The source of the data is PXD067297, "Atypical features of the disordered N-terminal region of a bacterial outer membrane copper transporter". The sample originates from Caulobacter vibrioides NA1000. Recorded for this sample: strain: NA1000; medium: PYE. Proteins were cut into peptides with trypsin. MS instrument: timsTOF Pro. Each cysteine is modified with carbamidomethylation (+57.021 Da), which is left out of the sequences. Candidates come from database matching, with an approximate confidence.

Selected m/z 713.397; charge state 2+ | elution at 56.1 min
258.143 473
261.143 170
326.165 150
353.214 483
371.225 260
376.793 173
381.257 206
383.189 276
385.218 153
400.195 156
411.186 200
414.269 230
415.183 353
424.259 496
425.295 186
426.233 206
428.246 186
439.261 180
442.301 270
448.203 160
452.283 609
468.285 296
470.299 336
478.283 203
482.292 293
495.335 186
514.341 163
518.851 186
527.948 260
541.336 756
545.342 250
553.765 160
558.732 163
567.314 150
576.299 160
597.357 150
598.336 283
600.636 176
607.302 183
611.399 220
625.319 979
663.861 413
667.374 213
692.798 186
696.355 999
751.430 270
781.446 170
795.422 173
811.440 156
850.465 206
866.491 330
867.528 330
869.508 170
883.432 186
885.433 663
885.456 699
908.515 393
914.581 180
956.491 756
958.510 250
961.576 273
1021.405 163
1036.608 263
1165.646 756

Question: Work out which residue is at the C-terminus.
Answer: Glutamate (E).

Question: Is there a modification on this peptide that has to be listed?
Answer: Negative.

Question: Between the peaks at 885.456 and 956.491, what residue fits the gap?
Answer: A gap of 71.035 fits alanine (A), residue mass 71.037.

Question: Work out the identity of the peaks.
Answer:
y2 +IE 261.143
y8 885.456
y9 +A 956.491
b3 +VGT 258.143
b4 +L 371.225
b5 +V 470.299
b6 +A 541.336
b9 +PLD 866.491
b11 +LG 1036.608
b12 +E 1165.646
b4-H2O 353.214
b5-H2O 452.283
b10-H2O 961.576
a5 442.301
int. DLGE 415.183
int. PLDLGE 625.319

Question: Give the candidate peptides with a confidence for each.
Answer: VGTLVAPLDLGEIE
Confidence in the match: 0.99

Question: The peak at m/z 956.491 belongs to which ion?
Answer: Ion y9 is the peak at m/z 956.491: the last 9 residues (APLDLGEIE), charge 1+.

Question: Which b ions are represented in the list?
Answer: b3, b4, b5, b6, b9, b11 and b12.

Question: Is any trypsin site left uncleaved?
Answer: Zero.